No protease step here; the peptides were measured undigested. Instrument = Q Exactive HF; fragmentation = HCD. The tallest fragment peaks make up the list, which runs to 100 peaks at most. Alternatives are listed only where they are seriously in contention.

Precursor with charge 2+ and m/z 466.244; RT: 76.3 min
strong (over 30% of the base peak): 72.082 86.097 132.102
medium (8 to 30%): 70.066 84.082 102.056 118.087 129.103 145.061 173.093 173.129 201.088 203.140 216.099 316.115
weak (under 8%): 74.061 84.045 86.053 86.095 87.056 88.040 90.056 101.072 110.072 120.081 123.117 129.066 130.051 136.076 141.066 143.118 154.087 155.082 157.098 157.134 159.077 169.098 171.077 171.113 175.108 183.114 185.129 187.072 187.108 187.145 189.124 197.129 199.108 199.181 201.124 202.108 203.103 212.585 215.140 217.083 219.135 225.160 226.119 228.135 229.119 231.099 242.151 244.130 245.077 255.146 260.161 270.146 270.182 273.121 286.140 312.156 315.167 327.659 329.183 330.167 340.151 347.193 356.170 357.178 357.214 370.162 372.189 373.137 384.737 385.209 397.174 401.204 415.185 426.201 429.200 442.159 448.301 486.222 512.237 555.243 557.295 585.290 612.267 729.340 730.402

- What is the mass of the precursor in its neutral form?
  930.473 Da, obtained as 2 × (m/z − 1.00728).

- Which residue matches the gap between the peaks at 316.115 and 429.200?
  Between the peaks lies a gap of 113.085, matching leucine or isoleucine (L/I), for which the residue mass is 113.084.

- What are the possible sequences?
  AEDLGVSGAL (0.99)

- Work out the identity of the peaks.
  86.097 [Imm-L/I], 132.102 [y1], 72.082 [Imm-V], 216.099 [internal-SGA], 203.140 [y2], 201.088 [b2], 316.115 [b3], 173.093 [a2], 129.103 [internal-GV-CO], 145.061 [internal-SG], 102.056 [Imm-E], 286.140 [internal-DLG], 84.045 [Imm-E-H2O], 201.124 [internal-DL-CO], 486.222 [b5], 101.072 [internal-GA-CO], 129.066 [internal-GA], 347.193 [y4], 229.119 [internal-DL], 171.113 [internal-LG], 143.118 [internal-LG-CO], 185.129 [y2-H2O], 244.130 [internal-GVS], 357.214 [internal-LGVS], 385.209 [internal-DLGV], 245.077 [internal-ED], 157.098 [internal-GV], 585.290 [b6], 270.182 [internal-LGV], 242.151 [y3-H2O], 260.161 [y3], 329.183 [y4-H2O], 187.108 [internal-VS], 401.204 [a4], 217.083 [internal-ED-CO], 169.098 [internal-VS-H2O], 226.119 [internal-GVS-H2O], 315.167 [internal-VSGA], 729.340 [b8], 557.295 [a6], 429.200 [b4], 88.040 [Imm-D], 415.185 [internal-EDLG]

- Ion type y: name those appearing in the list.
  y1, y2, y3 and y4.

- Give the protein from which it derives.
  C-1-tetrahydrofolate synthase, cytoplasmic (MTHFD1, P11586), residues 602 to 611.

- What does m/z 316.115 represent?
  The peak at m/z 316.115 is the ion b3, which here means the first 3 residues (AED), charge 1+.